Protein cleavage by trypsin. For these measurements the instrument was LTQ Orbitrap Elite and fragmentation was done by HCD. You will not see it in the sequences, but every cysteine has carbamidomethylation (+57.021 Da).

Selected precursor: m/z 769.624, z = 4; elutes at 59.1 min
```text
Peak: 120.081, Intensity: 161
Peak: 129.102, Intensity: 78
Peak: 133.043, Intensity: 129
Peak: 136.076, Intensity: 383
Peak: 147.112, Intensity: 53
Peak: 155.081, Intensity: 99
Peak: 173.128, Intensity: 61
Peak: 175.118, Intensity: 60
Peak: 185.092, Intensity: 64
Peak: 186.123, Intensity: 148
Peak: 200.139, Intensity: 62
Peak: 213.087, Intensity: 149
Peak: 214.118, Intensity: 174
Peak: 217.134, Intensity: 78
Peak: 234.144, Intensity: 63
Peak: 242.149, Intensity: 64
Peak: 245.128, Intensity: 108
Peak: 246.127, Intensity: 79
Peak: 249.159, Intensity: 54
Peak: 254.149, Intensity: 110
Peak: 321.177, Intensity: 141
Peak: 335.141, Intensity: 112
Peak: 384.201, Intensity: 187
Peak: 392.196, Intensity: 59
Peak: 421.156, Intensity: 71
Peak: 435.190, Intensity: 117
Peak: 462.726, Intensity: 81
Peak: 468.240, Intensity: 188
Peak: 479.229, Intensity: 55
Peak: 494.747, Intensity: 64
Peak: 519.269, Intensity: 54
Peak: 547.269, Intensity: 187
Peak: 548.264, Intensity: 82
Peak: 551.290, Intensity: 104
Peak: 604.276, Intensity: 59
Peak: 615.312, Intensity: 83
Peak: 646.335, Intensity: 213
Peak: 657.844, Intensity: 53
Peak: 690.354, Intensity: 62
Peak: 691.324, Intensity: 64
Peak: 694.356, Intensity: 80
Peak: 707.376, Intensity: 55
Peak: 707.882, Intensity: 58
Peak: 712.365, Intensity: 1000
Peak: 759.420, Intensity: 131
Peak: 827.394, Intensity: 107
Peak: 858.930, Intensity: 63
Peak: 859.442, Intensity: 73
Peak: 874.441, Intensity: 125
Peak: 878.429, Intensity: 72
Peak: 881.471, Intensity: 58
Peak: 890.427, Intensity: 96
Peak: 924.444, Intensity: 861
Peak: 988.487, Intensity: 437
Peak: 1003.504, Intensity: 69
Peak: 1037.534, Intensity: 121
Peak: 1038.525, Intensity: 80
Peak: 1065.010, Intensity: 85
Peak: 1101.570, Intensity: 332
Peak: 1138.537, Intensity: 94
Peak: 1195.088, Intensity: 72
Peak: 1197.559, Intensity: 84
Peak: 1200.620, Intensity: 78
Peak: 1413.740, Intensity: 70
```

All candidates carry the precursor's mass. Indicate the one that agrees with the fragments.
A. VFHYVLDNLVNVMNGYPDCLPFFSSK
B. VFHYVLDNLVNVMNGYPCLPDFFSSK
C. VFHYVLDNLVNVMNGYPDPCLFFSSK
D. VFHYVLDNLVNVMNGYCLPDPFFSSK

Option: D; peptide: VFHYVLDNLVNVMNGYCLPDPFFSSK. b and y ions matched to peaks: 20 for A, 20 for B, 19 for C and 24 for D.

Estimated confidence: high
Fragment matches: 147.112 (y1), 234.144 (y2), 321.177 (y3), 468.240 (y4), 615.312 (y5), 712.365 (y6), 827.394 (y7), 924.444 (y8), 462.726 (y8^2), 1037.534 (y9), 519.269 (y9^2), 1197.559 (y10), 384.201 (b3), 547.269 (b4), 646.335 (b5), 759.420 (b6), 874.441 (b7), 988.487 (b8), 494.747 (b8^2), 1101.570 (b9), 551.290 (b9^2), 657.844 (b11^2), 1413.740 (b12), 707.376 (b12^2), 129.102 (y1-H2O), 694.356 (y6-H2O), 185.092 (PD-CO internal), 186.123 (VN-CO internal), 213.087 (PD internal), 214.118 (VN internal), 217.134 (PF-CO internal), 245.128 (PF internal), 392.196 (PFF internal), 479.229 (PFFS internal), 604.276 (PDPFF internal), 120.081 (imm. F), 133.043 (imm. C(cam)), 136.076 (imm. Y), 707.882 (b12^2 M+1)